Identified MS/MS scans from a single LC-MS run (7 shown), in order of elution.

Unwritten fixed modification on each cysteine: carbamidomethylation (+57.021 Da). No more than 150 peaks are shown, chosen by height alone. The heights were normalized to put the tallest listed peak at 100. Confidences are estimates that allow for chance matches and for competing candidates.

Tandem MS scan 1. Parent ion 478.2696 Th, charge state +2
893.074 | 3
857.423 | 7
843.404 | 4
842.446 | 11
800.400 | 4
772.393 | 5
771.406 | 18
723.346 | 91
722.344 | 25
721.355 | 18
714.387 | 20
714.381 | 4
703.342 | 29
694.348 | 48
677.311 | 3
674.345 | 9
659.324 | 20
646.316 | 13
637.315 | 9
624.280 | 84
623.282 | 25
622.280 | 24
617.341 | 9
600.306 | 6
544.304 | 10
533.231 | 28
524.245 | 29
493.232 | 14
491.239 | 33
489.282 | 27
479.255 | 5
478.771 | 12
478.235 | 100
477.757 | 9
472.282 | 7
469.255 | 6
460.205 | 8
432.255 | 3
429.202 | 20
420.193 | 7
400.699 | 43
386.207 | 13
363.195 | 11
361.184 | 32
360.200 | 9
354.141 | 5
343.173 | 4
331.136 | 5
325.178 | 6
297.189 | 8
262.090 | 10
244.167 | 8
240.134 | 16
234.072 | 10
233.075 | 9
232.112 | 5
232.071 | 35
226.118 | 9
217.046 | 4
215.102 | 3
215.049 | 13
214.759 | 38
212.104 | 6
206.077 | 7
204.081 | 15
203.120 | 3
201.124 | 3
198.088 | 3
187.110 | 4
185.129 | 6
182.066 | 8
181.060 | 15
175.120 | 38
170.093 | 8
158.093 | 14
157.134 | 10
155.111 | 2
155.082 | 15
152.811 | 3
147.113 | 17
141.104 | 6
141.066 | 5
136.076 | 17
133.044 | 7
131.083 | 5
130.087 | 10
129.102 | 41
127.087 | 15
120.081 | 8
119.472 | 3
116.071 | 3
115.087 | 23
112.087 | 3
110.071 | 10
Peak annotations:
112.087: R-NH3 immonium
157.134: a2+
158.093: y1-NH3+
175.120: y1+
185.129: b2+
386.207: y8++
432.255: y4+
469.255: p-H2O++
489.282: y5+
600.306: y6-NH3+
617.341: y6+
714.387: y7+
771.406: y8+
842.446: y9+
Rank 1: LAGPQGSGLR (high)

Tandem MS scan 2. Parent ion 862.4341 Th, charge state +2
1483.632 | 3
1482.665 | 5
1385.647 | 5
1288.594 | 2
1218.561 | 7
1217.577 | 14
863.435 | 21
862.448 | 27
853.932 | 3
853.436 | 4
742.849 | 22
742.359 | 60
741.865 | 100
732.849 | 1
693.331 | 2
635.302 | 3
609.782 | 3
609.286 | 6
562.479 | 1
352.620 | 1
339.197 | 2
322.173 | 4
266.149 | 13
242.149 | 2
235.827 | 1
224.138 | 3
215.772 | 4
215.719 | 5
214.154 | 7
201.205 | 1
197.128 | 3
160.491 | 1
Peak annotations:
214.154: a2+
224.138: b2-H2O+
242.149: b2+
266.149: int. PPA
322.173: b3-NH3+
339.197: b3+
609.286: y11++
609.782: y11++ 13C
635.302: y6+
693.331: y13++
732.849: y14-H2O++
741.865: y14++
853.436: p-H2O++
853.932: p-H2O++ 13C
1217.577: y11+
1288.594: y12+
1385.647: y13+
Rank 1: QLPPAPEEQVQSTSGR (high)

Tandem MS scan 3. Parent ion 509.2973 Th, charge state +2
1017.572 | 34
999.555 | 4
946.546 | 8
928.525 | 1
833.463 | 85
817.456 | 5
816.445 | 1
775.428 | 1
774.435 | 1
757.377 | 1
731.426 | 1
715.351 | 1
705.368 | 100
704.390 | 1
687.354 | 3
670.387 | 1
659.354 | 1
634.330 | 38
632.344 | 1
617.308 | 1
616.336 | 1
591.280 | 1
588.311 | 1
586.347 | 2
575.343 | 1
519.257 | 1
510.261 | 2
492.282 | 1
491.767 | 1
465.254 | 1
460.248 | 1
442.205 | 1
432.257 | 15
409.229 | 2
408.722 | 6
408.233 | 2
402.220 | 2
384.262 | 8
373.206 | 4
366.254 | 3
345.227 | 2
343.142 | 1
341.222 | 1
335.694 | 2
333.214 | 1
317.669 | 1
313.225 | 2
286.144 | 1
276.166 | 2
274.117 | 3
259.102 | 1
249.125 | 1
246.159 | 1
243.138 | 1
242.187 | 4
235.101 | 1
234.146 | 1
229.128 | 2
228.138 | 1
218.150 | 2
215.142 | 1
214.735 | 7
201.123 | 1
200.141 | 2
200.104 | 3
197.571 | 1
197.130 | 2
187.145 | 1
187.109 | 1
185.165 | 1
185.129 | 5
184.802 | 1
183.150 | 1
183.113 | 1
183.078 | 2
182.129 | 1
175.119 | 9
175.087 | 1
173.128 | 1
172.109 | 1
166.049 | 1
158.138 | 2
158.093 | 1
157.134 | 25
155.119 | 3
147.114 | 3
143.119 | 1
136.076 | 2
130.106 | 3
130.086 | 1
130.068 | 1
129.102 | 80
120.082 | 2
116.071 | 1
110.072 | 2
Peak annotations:
129.102: y1-H2O+
130.086: y1-NH3+
130.106: y1-H2O+ 13C
147.114: y1+
182.129: b2-H2O+
183.113: b2-NH3+
200.141: b2+
201.123: y2-NH3+
218.150: y2+
313.225: b3+
705.368: y8+
Rank 1: KALMGGGGKAK (high)

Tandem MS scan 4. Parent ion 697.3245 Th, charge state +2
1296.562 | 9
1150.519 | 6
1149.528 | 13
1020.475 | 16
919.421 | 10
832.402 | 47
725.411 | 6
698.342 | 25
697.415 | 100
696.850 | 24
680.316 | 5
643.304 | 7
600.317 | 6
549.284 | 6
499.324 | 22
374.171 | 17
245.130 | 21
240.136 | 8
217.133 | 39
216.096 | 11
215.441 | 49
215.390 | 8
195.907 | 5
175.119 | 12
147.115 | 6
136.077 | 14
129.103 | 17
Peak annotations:
175.119: y1+
217.133: a2+
245.130: b2+
374.171: b3+
549.284: y4+
832.402: y7+
919.421: y8+
1020.475: y9+
1149.528: y10+
Rank 1: PFETSPADTLCR (very high)

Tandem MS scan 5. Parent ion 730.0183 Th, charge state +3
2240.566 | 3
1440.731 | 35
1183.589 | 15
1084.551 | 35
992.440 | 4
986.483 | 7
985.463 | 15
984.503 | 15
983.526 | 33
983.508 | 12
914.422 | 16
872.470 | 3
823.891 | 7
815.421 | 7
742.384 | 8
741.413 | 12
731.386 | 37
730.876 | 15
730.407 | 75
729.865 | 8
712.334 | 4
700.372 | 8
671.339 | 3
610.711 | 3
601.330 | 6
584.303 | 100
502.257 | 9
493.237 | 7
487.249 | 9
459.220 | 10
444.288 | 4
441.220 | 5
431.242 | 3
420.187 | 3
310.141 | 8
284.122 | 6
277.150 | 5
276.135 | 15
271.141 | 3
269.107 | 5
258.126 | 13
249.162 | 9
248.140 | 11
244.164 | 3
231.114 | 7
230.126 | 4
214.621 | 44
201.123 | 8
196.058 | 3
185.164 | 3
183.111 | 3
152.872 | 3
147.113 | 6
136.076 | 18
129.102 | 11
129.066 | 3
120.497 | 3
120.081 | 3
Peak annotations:
129.102: y1-H2O+
136.076: Y immonium
147.113: y1+
310.141: int. DPP
487.249: y4+
493.237: b10++
584.303: y5+
671.339: b6+
914.422: b9+
985.463: b10+
Rank 1: NEKEAVGEGAVLYEDPPDQK (high)

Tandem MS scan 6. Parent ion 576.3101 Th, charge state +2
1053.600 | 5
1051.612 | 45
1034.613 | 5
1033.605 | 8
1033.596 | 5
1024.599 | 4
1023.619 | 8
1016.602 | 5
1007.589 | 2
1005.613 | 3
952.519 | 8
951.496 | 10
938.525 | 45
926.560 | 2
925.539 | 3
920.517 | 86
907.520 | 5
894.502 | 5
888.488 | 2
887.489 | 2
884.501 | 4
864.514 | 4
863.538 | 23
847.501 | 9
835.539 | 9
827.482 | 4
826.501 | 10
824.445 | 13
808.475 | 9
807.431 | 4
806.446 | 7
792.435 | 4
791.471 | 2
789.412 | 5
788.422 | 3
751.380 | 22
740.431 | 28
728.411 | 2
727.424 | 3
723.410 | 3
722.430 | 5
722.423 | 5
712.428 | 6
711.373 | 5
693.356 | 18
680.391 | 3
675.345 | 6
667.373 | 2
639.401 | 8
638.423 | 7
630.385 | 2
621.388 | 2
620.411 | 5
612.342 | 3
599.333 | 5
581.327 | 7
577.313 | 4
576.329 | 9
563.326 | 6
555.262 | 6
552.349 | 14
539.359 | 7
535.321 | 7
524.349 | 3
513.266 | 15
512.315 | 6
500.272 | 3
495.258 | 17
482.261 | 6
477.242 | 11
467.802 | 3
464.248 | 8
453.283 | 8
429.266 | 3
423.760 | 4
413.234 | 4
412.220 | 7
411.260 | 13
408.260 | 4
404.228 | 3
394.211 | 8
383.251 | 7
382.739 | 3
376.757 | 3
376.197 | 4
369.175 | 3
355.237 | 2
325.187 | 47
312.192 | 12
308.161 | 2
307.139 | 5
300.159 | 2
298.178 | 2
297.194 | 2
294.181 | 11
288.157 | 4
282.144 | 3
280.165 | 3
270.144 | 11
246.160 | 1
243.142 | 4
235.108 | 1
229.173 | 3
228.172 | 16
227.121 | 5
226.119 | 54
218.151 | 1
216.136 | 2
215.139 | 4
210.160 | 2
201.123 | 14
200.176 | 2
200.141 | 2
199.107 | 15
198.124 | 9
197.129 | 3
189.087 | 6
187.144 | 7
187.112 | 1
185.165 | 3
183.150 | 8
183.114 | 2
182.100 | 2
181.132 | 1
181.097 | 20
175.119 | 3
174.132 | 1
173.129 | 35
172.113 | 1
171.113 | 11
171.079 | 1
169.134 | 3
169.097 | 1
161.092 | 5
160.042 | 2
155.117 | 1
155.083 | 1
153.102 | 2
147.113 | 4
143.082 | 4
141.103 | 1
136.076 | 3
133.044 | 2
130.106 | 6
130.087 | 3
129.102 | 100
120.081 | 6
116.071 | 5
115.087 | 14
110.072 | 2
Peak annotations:
120.081: F immonium
129.102: y1-H2O+
130.087: y1-NH3+
130.106: y1-H2O+ 13C
133.044: C(cam) immonium
147.113: y1+
173.129: a2+
174.132: a2+ 13C
183.114: b2-H2O+
201.123: b2+
270.144: b3-H2O+
288.157: b3+
307.139: y2+
376.197: y6++
555.262: y4+
680.391: b7-H2O+
751.380: y6+
827.482: b8-H2O+
951.496: y8+
Rank 1: TVSLPVTFCK (high)

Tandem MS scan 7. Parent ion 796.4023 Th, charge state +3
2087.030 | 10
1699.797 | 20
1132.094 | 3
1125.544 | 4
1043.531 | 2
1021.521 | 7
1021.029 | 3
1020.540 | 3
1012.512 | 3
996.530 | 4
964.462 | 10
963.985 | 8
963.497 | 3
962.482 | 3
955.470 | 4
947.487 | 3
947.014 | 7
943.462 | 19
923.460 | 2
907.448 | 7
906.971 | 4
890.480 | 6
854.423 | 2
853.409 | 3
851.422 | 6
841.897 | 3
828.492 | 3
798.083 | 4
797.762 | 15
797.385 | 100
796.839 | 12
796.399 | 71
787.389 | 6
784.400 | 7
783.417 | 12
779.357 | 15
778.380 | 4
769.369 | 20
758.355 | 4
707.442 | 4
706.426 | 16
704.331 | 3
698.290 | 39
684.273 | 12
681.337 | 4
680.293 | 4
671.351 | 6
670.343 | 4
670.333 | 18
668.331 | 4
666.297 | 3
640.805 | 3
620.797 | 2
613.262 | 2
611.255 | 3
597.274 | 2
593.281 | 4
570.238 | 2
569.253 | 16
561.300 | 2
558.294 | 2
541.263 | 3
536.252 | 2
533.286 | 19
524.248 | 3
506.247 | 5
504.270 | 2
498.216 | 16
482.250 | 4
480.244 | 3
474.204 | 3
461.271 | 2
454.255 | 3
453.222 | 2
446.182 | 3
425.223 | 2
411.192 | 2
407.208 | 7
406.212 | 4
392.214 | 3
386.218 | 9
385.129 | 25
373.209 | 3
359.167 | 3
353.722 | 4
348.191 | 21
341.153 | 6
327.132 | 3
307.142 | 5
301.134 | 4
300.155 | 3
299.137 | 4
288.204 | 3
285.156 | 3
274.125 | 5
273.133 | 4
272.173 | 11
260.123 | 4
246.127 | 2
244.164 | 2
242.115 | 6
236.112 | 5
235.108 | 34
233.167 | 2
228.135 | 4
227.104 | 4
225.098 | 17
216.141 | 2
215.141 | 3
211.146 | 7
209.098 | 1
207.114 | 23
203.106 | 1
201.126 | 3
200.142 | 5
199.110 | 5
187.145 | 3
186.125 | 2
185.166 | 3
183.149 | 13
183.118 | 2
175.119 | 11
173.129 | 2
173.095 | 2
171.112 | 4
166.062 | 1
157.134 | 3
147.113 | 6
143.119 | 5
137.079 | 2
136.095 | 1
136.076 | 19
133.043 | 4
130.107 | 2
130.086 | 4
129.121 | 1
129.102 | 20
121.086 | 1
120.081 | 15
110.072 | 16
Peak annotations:
110.072: H immonium
120.081: F immonium
121.086: F immonium 13C
133.043: C(cam) immonium
175.119: y1+
207.114: a2+
235.108: b2+
236.112: b2+ 13C
272.173: y2+
285.156: int. NLG
348.191: b3+
386.218: y3+
392.214: y6++
461.271: b4+
533.286: y4+
558.294: b5-NH3+
670.343: y5+
783.417: y6+
796.399: p+++
841.897: y14-NH3++
943.462: y7+
955.470: y16-NH3++
1699.797: y14+
Rank 1: SFLLNLGKDDNNLCLHFNPR (very high)

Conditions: Species sampled: Bos taurus. The study asks how extra branched-chain amino acids (BCAA) or their keto acids (BCKA) change the proteome and lipid droplet accumulation of primary bovine hepatocytes exposed to physiologically high fatty acid levels. Cells were cultured for 72 h in a serum-free medium mimicking early postpartum plasma (control) or the same medium with 33% extra BCAA or BCKA, with six biological replicates per group, and analysed by label-free quantitative proteomics. The digestion used trypsin. Measured on Q Exactive.